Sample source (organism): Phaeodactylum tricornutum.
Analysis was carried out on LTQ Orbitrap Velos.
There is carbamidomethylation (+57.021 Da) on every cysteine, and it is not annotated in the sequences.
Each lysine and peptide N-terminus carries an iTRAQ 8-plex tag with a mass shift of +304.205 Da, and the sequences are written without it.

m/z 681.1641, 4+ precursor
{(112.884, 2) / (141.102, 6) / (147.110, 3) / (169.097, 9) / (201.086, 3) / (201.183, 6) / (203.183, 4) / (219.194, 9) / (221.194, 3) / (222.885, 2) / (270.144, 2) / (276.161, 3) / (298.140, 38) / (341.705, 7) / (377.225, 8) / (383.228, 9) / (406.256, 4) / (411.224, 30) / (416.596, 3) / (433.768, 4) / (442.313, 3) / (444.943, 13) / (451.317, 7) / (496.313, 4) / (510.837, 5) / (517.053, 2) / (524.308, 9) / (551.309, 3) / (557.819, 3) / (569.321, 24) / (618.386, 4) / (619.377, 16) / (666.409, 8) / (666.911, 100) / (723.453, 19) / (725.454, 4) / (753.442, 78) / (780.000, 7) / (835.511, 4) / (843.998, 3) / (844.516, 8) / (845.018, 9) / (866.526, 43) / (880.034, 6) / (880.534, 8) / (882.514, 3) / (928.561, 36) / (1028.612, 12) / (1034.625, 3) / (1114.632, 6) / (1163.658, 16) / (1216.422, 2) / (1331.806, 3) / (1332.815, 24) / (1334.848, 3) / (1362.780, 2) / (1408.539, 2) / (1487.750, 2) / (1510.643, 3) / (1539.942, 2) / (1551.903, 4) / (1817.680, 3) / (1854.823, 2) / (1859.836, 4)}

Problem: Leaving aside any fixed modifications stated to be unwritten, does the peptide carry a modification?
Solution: Negative.

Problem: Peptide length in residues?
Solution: It contains 16 residues.

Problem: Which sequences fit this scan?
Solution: TYLALPAEIIPNTHKK (prob. 99%)

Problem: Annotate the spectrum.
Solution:
int(PA-28)	141.10
int(PA)	169.10
int(AE)	201.09
int(PAE)	298.14
b1	406.26
int(LPAE)	411.22
y2^2	442.31
y6^3	444.94
y1	451.32
y3^2	510.84
int(PAEII)	524.31
b2-18	551.31
b2	569.32
y5^2	618.39
y11^3	619.38
y6^2	666.91
y7^2	723.45
a4	725.45
b4	753.44
y8^2	780.00
y9-18^2	835.51
y9^2	844.52
y9^2+i	845.02
b5	866.53
y10^2	880.03
y10^2+i	880.53
int(PNTHK)	882.51
y11^2	928.56
b8	1163.66
y6	1332.82

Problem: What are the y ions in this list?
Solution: y1, y2, y3, y5, y6, y7, y8, y9, y10 and y11.

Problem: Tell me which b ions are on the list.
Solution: b1, b2, b4, b5 and b8.

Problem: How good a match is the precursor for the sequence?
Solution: -3.1 ppm, based on a calculated m/z of 681.1662.